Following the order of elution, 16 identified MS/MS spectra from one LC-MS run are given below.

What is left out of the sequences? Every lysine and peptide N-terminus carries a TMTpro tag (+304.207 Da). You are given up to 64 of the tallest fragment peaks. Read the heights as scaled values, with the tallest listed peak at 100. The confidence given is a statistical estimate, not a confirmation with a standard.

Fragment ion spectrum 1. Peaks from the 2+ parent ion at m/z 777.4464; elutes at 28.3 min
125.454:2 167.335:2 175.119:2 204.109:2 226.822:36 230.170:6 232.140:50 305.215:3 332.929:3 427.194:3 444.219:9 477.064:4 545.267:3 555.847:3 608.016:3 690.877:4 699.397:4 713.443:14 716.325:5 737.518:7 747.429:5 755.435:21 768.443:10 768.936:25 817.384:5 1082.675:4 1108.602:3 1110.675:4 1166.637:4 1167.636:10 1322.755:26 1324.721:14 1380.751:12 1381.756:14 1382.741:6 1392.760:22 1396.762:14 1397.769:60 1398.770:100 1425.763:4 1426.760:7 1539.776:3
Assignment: KTGNTPDGR
How sure: secure
Monoisotopic mass: 1552.8818 Da
Measured neutral mass: 1552.878 Da
Explained peaks:
175.119  y1
232.140  y2
305.215  whole tag
427.194  y4-17
444.219  y4
545.267  y5
555.847  b5(2+)
716.325  y7
737.518  b1
768.443  precursor-18(2+)
768.936  precursor-17(2+)
817.384  y8
1082.675  a5
1110.675  b5
1322.755  b7

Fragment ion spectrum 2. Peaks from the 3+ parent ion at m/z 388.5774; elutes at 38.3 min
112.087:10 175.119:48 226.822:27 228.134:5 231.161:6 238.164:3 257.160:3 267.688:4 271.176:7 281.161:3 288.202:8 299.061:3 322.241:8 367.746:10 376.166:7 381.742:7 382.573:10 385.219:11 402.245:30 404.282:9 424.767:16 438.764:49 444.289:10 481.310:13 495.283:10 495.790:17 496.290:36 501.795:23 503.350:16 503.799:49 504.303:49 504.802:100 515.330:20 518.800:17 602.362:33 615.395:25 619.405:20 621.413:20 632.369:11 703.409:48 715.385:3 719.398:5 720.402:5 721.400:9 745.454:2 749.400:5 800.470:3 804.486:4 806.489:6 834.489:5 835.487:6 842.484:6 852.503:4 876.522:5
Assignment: RTSLNLR
How sure: secure
Monoisotopic mass: 1162.7107 Da
Measured neutral mass: 1162.710 Da
Explained peaks:
112.087  R-17 immonium
175.119  y1
231.161  b1(2+)
271.176  y2-17
288.202  y2
381.742  b4(2+)
382.573  precursor-18(3+)
385.219  y3-17
402.245  y3
438.764  b5(2+)
515.330  y4
602.362  y5
632.369  b3-17
703.409  y6
745.454  b4-17
876.522  b5

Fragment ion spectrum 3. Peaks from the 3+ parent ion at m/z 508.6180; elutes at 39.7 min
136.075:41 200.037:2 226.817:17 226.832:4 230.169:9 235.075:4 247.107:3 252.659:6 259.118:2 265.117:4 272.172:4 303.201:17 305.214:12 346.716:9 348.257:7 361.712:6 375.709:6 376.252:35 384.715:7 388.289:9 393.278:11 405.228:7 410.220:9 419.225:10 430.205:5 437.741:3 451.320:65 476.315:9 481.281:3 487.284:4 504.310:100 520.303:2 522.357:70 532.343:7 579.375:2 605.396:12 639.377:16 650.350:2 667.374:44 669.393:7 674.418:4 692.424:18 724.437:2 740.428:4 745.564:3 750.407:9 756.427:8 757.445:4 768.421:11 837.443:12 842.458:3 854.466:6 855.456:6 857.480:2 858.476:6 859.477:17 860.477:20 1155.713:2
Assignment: AQYTSM[+15.9949]AK
How sure: secure
Monoisotopic mass: 1522.8311 Da
Measured neutral mass: 1522.832 Da
Explained peaks:
136.075  Y immonium
235.075  int. SM[+15.9949]
247.107  int. YT-18
265.117  int. YT
305.214  whole tag
348.257  a1
376.252  b1
451.320  y1
476.315  a2
487.284  b2-17
504.310  b2
522.357  y2
605.396  y3-64
639.377  a3
650.350  b3-17
667.374  b3
669.393  y3
692.424  y4-64
740.428  a4
750.407  b4-18
756.427  y4
768.421  b4
837.443  b5-18
855.456  b5
857.480  y5

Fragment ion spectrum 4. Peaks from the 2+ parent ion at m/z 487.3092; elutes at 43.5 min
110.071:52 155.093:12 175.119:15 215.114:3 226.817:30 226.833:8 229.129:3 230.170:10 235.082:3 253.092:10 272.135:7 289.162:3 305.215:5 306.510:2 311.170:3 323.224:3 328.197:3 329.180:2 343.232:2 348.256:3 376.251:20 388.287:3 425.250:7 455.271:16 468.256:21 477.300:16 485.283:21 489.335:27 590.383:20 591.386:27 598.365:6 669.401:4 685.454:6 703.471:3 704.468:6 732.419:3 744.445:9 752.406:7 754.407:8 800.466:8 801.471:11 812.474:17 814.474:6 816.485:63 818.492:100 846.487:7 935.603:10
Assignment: AIPVGGR
How sure: probable
Monoisotopic mass: 972.6041 Da
Measured neutral mass: 972.604 Da
Explained peaks:
175.119  y1
215.114  y2-17
272.135  y3-17
289.162  y3
305.215  whole tag
311.170  int. PVGG
348.256  a1
376.251  b1
468.256  y5-17
485.283  y5
489.335  b2
598.365  y6
685.454  b4

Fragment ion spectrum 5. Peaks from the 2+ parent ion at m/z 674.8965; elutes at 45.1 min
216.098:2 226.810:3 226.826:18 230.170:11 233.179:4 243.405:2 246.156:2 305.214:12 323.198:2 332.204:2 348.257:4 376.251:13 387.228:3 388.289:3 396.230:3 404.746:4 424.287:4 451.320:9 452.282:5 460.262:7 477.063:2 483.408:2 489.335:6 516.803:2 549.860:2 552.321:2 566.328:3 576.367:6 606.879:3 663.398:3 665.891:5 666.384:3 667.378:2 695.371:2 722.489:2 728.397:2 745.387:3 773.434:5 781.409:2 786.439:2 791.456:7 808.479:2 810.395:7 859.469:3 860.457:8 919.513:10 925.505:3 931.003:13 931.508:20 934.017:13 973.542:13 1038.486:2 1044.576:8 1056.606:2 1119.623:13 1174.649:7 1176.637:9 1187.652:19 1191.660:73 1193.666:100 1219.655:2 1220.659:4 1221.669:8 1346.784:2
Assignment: ALSSQQLAAR
How sure: secure
Monoisotopic mass: 1347.7795 Da
Measured neutral mass: 1347.778 Da
Explained peaks:
246.156  y2
305.214  whole tag
348.257  a1
376.251  b1
489.335  b2
576.367  b3
663.398  b4
665.891  precursor-18(2+)
666.384  precursor-17(2+)
773.434  y7
791.456  b5
860.457  y8
919.513  b6
973.542  y9

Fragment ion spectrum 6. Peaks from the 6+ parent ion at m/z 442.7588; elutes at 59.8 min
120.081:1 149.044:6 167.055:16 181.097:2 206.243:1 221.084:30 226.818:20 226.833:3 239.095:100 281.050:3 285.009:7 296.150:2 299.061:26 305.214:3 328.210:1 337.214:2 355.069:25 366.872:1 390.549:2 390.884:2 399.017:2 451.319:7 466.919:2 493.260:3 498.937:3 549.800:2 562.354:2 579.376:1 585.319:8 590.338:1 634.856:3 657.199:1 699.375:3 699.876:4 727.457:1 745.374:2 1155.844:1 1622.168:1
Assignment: TGNRHDLAVEPPAPTVLQK
How sure: probable
Monoisotopic mass: 2650.5052 Da
Measured neutral mass: 2650.509 Da
Explained peaks:
305.214  whole tag
366.872  b7(3+)
390.549  b8(3+)
390.884  b8(3+) isotope
451.319  y1
493.260  b6(2+)
498.937  b11(3+)
549.800  b7(2+)
562.354  y2-17
579.376  y2
585.319  b8(2+)
634.856  b9(2+)
699.375  b10(2+)
699.876  b10(2+) isotope

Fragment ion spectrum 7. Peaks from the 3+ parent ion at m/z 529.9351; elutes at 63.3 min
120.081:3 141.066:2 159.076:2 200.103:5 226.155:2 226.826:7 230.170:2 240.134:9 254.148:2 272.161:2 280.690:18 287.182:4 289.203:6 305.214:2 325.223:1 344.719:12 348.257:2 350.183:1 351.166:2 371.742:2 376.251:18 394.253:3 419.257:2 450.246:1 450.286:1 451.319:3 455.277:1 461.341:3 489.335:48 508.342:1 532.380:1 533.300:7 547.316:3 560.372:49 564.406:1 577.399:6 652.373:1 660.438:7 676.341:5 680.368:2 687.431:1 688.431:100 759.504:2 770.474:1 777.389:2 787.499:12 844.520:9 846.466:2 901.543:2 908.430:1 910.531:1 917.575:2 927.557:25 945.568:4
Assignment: NNFMTPEQFR
How sure: probable
Monoisotopic mass: 1586.7836 Da
Measured neutral mass: 1586.783 Da
Explained peaks:
120.081  F immonium
305.214  whole tag
419.257  b1
450.246  y3
533.300  b2
652.373  a3
676.341  y5
680.368  b3
777.389  y6
908.430  y7

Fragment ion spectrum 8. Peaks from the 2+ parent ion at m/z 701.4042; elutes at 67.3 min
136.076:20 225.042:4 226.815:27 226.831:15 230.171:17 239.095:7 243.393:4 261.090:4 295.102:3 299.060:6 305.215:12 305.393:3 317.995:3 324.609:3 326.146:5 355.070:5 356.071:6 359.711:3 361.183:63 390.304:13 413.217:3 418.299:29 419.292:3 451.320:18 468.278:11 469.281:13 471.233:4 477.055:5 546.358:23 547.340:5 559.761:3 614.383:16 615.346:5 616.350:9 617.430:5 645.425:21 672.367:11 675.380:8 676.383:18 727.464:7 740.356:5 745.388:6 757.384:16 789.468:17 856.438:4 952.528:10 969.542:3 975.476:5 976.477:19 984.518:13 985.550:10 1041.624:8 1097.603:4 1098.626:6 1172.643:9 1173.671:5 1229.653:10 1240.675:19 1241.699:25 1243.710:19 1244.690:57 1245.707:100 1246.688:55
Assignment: LQVPALDGER
How sure: secure
Monoisotopic mass: 1400.7948 Da
Measured neutral mass: 1400.794 Da
Explained peaks:
305.215  whole tag
361.183  y3
390.304  a1
418.299  b1
546.358  b2
617.430  a3
645.425  b3
740.356  y7-17
757.384  y7
984.518  y9
1041.624  b7

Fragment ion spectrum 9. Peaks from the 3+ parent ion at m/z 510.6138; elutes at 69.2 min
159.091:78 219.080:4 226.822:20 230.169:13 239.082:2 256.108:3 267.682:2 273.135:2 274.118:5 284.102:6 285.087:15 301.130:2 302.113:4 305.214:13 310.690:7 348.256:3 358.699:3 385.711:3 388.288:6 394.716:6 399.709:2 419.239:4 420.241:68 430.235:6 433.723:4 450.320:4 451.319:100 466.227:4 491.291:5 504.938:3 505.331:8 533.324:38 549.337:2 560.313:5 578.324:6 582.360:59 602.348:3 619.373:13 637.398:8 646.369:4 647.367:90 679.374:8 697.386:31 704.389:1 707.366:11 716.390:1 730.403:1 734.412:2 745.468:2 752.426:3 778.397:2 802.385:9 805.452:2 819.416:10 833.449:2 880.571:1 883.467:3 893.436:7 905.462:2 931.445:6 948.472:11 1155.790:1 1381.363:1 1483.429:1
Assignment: DINWDMK
How sure: secure
Monoisotopic mass: 1528.8205 Da
Measured neutral mass: 1528.820 Da
Explained peaks:
159.091  W immonium
273.135  int. NW-28
274.118  int. WD-28
301.130  int. NW
302.113  int. WD
305.214  whole tag
420.241  b1
433.723  y4-17(2+)
451.319  y1
504.938  precursor-17(3+)
505.331  a2
533.324  b2
582.360  y2
619.373  a3
647.367  b3
679.374  y3-18
697.386  y3
805.452  a4
833.449  b4
883.467  y4
931.445  b5-17
948.472  b5

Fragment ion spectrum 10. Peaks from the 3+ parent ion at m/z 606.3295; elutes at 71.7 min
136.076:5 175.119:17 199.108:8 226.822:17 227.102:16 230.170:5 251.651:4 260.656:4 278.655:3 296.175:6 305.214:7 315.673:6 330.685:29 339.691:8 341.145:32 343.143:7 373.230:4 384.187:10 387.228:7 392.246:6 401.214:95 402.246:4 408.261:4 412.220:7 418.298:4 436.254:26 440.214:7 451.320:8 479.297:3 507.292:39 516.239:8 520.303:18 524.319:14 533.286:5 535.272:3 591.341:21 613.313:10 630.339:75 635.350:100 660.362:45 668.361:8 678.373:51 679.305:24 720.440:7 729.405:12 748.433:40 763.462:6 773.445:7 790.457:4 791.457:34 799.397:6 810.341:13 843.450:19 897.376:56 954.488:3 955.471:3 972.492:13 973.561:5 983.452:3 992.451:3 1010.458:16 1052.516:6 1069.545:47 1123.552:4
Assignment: MAQIPENVPMNLR
How sure: secure
Monoisotopic mass: 1815.9660 Da
Measured neutral mass: 1815.967 Da
Explained peaks:
175.119  y1
305.214  whole tag
315.673  y5(2+)
341.145  int. PEN
343.143  int. PMN
402.246  y3
408.261  a1
436.254  b1
440.214  int. PENV
479.297  a2
507.292  b2
533.286  y4
535.272  y9(2+)
613.313  y5-17
630.339  y5
635.350  b3
720.440  a4
729.405  y6
748.433  b4
843.450  y7
954.488  y8-18
955.471  y8-17
972.492  y8
1052.516  y9-17
1069.545  y9

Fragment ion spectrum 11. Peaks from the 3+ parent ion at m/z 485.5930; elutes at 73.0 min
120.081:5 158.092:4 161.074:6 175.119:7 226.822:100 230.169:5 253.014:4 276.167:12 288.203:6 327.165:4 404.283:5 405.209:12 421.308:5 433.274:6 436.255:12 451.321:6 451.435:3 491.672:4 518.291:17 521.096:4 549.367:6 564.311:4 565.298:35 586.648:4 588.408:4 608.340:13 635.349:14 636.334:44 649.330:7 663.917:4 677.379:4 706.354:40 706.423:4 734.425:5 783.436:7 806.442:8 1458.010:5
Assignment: MEALGMIETR
How sure: secure
Monoisotopic mass: 1453.7594 Da
Measured neutral mass: 1453.757 Da
Explained peaks:
158.092  y1-17
175.119  y1
276.167  y2
405.209  y3
436.255  b1
518.291  y4
565.298  b2
608.340  a3
636.334  b3
649.330  y5
706.354  y6
806.442  b5

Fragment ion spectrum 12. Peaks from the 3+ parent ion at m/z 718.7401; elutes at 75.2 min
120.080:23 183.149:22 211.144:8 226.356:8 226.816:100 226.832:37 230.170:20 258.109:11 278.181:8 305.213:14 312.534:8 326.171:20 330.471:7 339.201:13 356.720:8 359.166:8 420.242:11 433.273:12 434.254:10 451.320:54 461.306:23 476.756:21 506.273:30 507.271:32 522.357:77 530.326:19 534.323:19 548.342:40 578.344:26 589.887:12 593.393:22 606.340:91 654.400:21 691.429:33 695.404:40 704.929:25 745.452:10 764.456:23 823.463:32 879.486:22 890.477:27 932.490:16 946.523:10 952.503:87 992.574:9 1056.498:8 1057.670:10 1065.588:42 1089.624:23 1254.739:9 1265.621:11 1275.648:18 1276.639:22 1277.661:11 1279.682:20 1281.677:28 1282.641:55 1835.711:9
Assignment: GVSFQELPIDGNAAK
How sure: secure
Monoisotopic mass: 2153.1978 Da
Measured neutral mass: 2153.198 Da
Explained peaks:
120.080  F immonium
305.213  whole tag
326.171  int. PID
451.320  y1
461.306  b2
522.357  y2
530.326  b3-18
548.342  b3
593.393  y3
695.404  b4
764.456  y5
823.463  b5
879.486  y6
952.503  b6
992.574  y7
1065.588  b7
1089.624  y8

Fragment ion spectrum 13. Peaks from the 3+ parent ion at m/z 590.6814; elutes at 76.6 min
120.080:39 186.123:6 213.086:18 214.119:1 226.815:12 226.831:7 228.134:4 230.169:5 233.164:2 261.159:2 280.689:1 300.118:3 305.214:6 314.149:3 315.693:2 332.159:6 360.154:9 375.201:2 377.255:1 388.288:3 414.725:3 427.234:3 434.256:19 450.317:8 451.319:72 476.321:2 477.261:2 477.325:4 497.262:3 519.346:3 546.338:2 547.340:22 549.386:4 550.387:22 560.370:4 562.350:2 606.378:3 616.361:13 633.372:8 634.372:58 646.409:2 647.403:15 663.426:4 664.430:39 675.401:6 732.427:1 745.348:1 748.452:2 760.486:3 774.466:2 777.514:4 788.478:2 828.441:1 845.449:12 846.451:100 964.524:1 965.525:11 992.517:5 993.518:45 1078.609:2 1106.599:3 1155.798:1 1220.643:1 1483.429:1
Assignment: EISPDFINVK
How sure: secure
Monoisotopic mass: 1769.0220 Da
Measured neutral mass: 1769.022 Da
Explained peaks:
120.080  F immonium
186.123  int. NV-28
213.086  int. PD
214.119  int. NV
228.134  int. IN
233.164  int. FI-28
261.159  int. FI
300.118  int. SPD
305.214  whole tag
360.154  int. PDF
375.201  int. FIN
434.256  b1
451.319  y1
519.346  a2
547.340  b2
550.387  y2
606.378  a3
616.361  b3-18
634.372  b3
647.403  y3-17
664.430  y3
760.486  y4-17
777.514  y4
828.441  b5-18
846.451  b5
965.525  a6
993.518  b6
1078.609  a7
1106.599  b7
1220.643  b8

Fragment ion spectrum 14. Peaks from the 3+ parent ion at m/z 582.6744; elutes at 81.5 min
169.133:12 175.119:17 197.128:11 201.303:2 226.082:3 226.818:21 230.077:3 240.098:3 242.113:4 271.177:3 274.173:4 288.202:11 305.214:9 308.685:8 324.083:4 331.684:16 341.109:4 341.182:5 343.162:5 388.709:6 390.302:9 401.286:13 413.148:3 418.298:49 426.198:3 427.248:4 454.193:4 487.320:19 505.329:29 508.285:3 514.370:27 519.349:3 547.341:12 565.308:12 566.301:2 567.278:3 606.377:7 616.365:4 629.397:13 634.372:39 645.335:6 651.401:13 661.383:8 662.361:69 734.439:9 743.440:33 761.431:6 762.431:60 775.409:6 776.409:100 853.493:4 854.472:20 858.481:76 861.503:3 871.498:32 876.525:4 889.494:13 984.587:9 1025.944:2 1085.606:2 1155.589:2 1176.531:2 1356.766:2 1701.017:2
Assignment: LSEQIQNDLLLR
How sure: secure
Monoisotopic mass: 1745.0008 Da
Measured neutral mass: 1745.001 Da
Explained peaks:
175.119  y1
230.077  int. ND
271.177  y2-17
288.202  y2
305.214  whole tag
343.162  int. NDL
390.302  a1
401.286  y3
418.298  b1
427.248  y7-18(2+)
487.320  b2-18
505.329  b2
514.370  y4
606.377  a3
616.365  b3-18
629.397  y5
634.372  b3
734.439  a4
743.440  y6
762.431  b4
853.493  y7-18
854.472  y7-17
858.481  b5-17
871.498  y7
984.587  y8
Apparently also in the isolation window: LENDIPVPGSVFR, 3+, precursor 582.99. Ions: y4 508.285, b2 547.341, y5 565.308, b3 661.383, y6 662.361, y7 761.431, b4 776.409, b5 889.494

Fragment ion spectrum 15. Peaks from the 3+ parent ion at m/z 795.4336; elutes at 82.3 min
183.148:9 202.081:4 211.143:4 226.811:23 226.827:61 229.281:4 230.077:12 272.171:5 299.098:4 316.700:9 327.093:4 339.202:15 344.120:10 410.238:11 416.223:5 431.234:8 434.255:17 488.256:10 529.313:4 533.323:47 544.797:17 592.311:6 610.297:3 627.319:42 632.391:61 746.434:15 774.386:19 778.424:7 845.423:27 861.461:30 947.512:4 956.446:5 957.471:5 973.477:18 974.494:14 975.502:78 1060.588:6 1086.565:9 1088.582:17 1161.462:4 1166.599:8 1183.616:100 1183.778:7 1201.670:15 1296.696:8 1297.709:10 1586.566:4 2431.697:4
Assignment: EVVNDNILPLQAFPNGSPR
How sure: secure
Monoisotopic mass: 2383.2820 Da
Measured neutral mass: 2383.279 Da
Explained peaks:
183.148  int. LP-28
202.081  int. ND-28
211.143  int. LP
230.077  int. ND
272.171  y2
339.202  int. PLQ
344.120  int. NDN
410.238  int. PLQA
416.223  y4
434.255  b1
533.323  b2
592.311  y11(2+)
610.297  y6-17
627.319  y6
632.391  b3
746.434  b4
774.386  y7
845.423  y8
861.461  b5
947.512  a6
956.446  y9-17
973.477  y9
975.502  b6
1060.588  a7
1086.565  y10
1088.582  b7
1166.599  y11-17
1183.616  y11
1201.670  b8
1296.696  y12
1297.709  y12 isotope

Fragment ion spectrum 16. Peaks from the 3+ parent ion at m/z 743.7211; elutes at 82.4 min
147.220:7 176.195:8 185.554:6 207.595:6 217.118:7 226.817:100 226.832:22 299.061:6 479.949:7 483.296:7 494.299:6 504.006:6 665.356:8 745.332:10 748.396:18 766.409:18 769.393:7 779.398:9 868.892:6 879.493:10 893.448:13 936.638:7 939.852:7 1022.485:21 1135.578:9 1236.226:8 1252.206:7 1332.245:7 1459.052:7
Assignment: MTQTLSQLENSGAFIER
How sure: probable
Monoisotopic mass: 2228.1432 Da
Measured neutral mass: 2228.141 Da
Explained peaks:
665.356  b3
748.396  b4-18
766.409  b4
779.398  y7
879.493  b5
893.448  y8
1022.485  y9
1135.578  y10

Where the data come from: Peptides were generated by digestion with trypsin. Run on Orbitrap Fusion Lumos.